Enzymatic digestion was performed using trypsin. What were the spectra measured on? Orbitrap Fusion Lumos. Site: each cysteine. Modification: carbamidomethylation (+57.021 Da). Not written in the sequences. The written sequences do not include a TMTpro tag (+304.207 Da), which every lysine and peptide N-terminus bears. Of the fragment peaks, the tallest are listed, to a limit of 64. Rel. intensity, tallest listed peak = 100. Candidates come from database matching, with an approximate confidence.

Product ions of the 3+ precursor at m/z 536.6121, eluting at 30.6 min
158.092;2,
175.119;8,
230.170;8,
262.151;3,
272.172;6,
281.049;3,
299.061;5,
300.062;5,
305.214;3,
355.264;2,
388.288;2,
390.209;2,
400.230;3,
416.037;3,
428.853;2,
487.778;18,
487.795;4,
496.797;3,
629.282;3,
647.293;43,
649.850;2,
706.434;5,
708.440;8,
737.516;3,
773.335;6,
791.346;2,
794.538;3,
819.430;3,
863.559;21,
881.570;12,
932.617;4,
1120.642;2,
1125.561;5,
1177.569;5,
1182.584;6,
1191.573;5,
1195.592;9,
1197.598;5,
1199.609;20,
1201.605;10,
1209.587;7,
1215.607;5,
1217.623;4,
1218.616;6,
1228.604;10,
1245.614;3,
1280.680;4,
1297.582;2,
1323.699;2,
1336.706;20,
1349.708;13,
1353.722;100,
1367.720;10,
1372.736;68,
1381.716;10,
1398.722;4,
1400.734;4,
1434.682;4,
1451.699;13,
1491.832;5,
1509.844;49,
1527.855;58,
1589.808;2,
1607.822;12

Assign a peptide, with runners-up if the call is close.
KGS[Phospho]PCQSR
Posterior probability: 0.99
Could also be: n/a

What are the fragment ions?
y1: 175.12
y2: 262.15
y3: 390.21
y5: 647.29
b1: 737.52
b2: 794.54
b5: 1218.62
y1-NH3: 158.09
y5-H2O: 629.28
y7-H3PO4: 773.34
b3-H3PO4: 863.56
b5-H3PO4: 1120.64
prec: 1607.82
cleaved tag: 305.21